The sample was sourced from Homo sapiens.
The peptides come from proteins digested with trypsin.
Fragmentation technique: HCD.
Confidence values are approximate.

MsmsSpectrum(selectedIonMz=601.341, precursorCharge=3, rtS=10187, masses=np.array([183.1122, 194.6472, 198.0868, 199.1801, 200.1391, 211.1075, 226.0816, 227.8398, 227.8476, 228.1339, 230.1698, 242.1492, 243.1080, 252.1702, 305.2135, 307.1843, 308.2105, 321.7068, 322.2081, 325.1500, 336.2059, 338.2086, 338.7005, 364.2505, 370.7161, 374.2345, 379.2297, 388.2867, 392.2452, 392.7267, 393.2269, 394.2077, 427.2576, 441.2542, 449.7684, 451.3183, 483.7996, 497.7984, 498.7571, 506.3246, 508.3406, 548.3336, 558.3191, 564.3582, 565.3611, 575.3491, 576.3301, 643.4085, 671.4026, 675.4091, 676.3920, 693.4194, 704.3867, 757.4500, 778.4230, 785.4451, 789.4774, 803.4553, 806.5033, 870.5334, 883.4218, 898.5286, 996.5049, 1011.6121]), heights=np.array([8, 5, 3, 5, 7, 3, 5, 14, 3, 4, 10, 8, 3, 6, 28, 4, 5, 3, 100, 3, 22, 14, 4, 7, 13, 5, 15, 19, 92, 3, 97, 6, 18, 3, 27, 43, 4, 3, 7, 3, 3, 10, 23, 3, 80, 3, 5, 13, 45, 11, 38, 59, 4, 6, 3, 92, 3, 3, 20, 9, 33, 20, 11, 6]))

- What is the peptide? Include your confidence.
  [TMTpro]-SPS[Phospho]LNLLQNK[TMTpro]
Conf.: 95%
Other candidates: [TMTpro]-S[Phospho]PSLNLLQNK[TMTpro] (confidence 5%)
These differ only in where the modification sits.

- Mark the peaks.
  200.1391 internal LN-CO; 228.1339 internal LN; 242.1492 internal LQ; 243.1080 internal QN; 305.2135 whole tag; 338.7005 y3-NH3++; 364.2505 a1; 392.2452 b1; 451.3183 y1; 548.3336 y2-NH3; 558.3191 b3-H3PO4; 565.3611 y2; 671.4026 b4-H3PO4; 675.4091 y3-H2O; 676.3920 y3-NH3; 693.4194 y3; 785.4451 b5-H3PO4; 789.4774 y4-NH3; 806.5033 y4; 883.4218 b5; 898.5286 b6-H3PO4; 996.5049 b6; 1011.6121 b7-H3PO4

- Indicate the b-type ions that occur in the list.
  b1, b5 and b6.